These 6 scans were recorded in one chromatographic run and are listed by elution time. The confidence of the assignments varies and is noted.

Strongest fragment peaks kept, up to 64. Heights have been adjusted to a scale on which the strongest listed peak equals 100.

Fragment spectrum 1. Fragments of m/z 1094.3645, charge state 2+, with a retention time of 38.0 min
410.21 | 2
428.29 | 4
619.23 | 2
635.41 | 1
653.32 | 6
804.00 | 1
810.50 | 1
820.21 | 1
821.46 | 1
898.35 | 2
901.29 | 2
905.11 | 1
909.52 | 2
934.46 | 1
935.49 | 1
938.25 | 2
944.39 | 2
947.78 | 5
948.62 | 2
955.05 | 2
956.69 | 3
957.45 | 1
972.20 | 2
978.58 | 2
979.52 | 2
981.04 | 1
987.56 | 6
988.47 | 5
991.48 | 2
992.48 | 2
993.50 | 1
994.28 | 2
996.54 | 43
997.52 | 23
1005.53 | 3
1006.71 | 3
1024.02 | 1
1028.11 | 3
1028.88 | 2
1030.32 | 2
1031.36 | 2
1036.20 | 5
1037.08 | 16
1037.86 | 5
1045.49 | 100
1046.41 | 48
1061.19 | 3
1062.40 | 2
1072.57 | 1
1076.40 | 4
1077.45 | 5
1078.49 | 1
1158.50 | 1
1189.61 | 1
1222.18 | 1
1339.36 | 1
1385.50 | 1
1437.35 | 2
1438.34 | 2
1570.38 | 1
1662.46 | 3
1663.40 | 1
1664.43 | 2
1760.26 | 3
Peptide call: AMGDEDS(+79.97)DES(+79.97)GGGS(+79.97)PKPSPK
Confidence: 0.80
Also possible: AMGDEDS(+79.97)DESGGGS(+79.97)PKPS(+79.97)PK (0.10)
Species: Mus musculus
Interpreted peaks (first sequence): [(410.21, "y4-18"), (428.29, "y4"), (619.23, "b6"), (653.32, "y6"), (1045.49, "precursor-98^2"), (1437.35, "b14-98"), (1438.34, "b14-98+i"), (1662.46, "b16-98"), (1663.40, "b16-98+i"), (1760.26, "b16")]

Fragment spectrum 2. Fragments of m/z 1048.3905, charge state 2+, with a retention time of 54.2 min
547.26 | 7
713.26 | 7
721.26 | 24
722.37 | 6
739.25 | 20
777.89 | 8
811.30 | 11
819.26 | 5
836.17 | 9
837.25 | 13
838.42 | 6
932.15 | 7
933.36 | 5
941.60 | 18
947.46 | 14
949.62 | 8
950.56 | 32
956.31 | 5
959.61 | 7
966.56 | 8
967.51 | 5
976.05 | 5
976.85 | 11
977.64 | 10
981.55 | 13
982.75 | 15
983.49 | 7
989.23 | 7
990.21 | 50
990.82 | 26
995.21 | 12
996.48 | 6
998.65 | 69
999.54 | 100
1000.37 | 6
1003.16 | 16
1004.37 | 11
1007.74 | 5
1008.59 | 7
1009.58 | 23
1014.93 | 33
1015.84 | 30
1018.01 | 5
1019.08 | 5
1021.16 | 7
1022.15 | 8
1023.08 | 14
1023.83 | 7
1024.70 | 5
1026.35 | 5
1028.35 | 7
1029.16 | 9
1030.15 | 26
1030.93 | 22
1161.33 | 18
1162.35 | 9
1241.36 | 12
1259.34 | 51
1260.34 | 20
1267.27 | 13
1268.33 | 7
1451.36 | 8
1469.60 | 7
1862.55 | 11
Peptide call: MGPS(+79.97)SSPIPSPS(+79.97)PS(+79.97)PTDSK
Confidence: 0.15
Also possible: MGPS(+79.97)SSPIPS(+79.97)PSPS(+79.97)PTDSK (0.15); MGPSS(+79.97)SPIPSPS(+79.97)PS(+79.97)PTDSK (0.15); MGPSS(+79.97)SPIPS(+79.97)PSPS(+79.97)PTDSK (0.15)
Interpreted peaks (first sequence): [(547.26, "y5"), (713.26, "y7-98"), (739.25, "b8-98"), (811.30, "y7"), (819.26, "b8-18"), (837.25, "b8"), (838.42, "b8+i"), (982.75, "y18^2"), (999.54, "precursor-98^2"), (1161.33, "y11-98"), (1241.36, "y11-18"), (1259.34, "y11"), (1260.34, "y11+i"), (1267.27, "b12-18"), (1268.33, "b12-18+i"), (1469.60, "y13"), (1862.55, "b17")]

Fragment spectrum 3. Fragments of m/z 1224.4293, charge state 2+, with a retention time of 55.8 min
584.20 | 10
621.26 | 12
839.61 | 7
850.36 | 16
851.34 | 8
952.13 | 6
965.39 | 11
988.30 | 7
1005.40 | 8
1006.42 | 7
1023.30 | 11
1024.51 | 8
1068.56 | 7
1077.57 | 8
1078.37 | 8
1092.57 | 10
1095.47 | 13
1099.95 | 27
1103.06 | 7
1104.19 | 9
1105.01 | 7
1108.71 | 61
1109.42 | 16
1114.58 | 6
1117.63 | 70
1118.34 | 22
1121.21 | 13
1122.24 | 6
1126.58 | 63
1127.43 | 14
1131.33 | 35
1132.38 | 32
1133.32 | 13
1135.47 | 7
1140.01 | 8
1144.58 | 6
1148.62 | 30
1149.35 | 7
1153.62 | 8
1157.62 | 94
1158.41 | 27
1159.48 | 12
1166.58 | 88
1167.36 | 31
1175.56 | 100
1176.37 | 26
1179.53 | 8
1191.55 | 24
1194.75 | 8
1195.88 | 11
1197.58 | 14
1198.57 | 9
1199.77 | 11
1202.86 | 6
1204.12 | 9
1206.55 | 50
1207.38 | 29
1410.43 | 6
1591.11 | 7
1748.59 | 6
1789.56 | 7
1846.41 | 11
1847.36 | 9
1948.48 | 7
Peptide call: EENQTGPTT(+79.97)T(+79.97)PS(+79.97)DTQDLDMK
Confidence: 0.45
Also possible: EENQTGPT(+79.97)TT(+79.97)PS(+79.97)DTQDLDMK (0.25); EENQTGPT(+79.97)T(+79.97)TPS(+79.97)DTQDLDMK (0.05); EENQTGPT(+79.97)T(+79.97)T(+79.97)PSDTQDLDMK (0.05)
Species: Mus musculus
Interpreted peaks (first sequence): [(584.20, "b5-18"), (621.26, "y5"), (850.36, "y7"), (851.34, "y7+i"), (965.39, "y8"), (1095.47, "y18^2"), (1114.58, "y9-18"), (1131.33, "y10-98"), (1175.56, "precursor-98^2"), (1410.43, "y11"), (1748.59, "y15-98"), (1789.56, "y14"), (1846.41, "y15"), (1847.36, "y15+i")]

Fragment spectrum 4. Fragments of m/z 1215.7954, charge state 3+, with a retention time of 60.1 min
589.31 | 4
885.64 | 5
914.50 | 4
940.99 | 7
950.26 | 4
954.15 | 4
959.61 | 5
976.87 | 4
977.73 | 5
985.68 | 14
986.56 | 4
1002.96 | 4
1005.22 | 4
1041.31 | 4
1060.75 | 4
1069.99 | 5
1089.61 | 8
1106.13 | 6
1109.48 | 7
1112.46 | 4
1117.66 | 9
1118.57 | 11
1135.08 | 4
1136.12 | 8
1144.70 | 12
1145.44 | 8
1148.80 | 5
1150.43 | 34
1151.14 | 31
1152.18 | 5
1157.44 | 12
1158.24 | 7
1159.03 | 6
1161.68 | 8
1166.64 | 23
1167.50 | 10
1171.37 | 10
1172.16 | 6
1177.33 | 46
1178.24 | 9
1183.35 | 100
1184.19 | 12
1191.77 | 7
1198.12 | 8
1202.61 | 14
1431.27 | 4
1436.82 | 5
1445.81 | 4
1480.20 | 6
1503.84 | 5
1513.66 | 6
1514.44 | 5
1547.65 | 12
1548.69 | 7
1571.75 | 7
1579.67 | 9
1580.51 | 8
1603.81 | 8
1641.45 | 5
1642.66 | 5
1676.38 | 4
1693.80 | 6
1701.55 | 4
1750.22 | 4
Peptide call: GQDNQDSSHQESSLQQEAGEDS(+79.97)VS(+79.97)S(+79.97)GETVELK
Confidence: 0.45
Interpreted peaks: [(589.31, "y5"), (885.64, "b16^2"), (954.15, "y17-98^2"), (985.68, "b18^2"), (1002.96, "y17^2"), (1109.48, "y9"), (1136.12, "b21^2"), (1161.68, "y21-98^2"), (1183.35, "precursor-98^3"), (1445.81, "y26-98^2"), (1480.20, "b27-98^2"), (1513.66, "b14"), (1579.67, "b28^2"), (1693.80, "b30^2"), (1701.55, "b31-98^2"), (1750.22, "b31^2")]

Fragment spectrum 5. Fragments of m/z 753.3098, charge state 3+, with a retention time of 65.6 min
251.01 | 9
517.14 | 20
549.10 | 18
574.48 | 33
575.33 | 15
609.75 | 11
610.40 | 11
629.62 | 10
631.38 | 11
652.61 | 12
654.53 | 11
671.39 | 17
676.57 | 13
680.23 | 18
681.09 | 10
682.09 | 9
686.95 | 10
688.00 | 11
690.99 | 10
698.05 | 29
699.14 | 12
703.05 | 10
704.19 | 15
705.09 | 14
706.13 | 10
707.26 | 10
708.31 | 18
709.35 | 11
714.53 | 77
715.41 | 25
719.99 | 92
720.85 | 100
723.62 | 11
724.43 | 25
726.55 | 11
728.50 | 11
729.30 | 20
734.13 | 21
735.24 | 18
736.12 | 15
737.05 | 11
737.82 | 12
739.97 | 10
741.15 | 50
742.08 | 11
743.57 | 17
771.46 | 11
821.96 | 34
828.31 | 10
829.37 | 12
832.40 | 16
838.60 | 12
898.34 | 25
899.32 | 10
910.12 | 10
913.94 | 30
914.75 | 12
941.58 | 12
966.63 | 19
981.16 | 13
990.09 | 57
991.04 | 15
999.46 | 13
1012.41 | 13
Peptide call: DYGEELRS(+79.97)PMTSLT(+79.97)PGESK isolated at M+1
Confidence: 0.85
Also possible: DYGEELRS(+79.97)PMTS(+79.97)LTPGESK isolated at M+1 (0.10)
Species: Mus musculus
Stretches of unproven order: D1-Y2, G3-E5, L6-M10, L13-T14, P15-K19
Interpreted peaks (first sequence): [(251.01, "a2"), (517.14, "y5"), (629.62, "b10^2"), (631.38, "b11-98^2"), (680.23, "b11^2 or y6-18"), (698.05, "y6 or y12^2"), (714.53, "y18^3 or b12-18^2"), (719.99, "precursor-98^3"), (723.62, "b12^2"), (821.96, "b14-98^2"), (832.40, "y14^2"), (898.34, "y8"), (899.32, "y8+i"), (990.09, "y17^2"), (999.46, "y9"), (1012.41, "b17^2 or b8-18")]

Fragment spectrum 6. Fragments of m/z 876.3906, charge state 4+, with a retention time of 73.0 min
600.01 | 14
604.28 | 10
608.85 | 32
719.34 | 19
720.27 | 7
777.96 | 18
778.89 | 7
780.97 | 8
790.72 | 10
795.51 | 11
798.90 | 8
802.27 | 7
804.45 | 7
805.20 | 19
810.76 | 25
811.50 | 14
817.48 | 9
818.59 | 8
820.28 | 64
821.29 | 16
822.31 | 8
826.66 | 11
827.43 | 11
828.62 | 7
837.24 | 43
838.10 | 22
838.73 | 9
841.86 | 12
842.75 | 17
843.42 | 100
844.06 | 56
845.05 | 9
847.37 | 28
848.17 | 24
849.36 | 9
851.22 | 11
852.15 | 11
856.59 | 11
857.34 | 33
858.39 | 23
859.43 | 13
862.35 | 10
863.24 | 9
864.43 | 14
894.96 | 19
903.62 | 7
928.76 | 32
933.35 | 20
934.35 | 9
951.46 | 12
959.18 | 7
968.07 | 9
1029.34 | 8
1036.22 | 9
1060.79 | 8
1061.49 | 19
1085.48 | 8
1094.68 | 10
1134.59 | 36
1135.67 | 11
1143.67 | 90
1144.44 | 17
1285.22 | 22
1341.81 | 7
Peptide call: GKETPEPLVEEGPQS(+79.97)PEGESQPWLTDDADQR isolated at M+1
Confidence: 0.70
Also possible: GKETPEPLVEEGPQSPEGES(+79.97)QPWLTDDADQR isolated at M+1 (0.15)
Species: Mus musculus
Interpreted peaks (first sequence): [(604.28, "y5"), (608.85, "y10^2"), (719.34, "y6"), (720.27, "y6+i"), (780.97, "b15-98^2 or y13^2"), (802.27, "y7-18"), (820.28, "y7"), (821.29, "y7+i"), (933.35, "y8"), (934.35, "y8+i"), (951.46, "b9"), (1036.22, "b19^2"), (1060.79, "y18-18^2"), (1094.68, "b21-98^2"), (1134.59, "b21-18^2"), (1143.67, "b21^2"), (1285.22, "b23^2"), (1341.81, "b24^2")]

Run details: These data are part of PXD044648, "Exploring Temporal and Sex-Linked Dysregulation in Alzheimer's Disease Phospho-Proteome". This sample is of Mus musculus origin. Experimental condition: material: hippocampus; time: 9 months of age; extract: TiO2-enriched phosphopeptides. Enzyme: trypsin. Data were collected with CID fragmentation on LTQ Orbitrap Elite. Fragment tolerance: 0.5 m/z.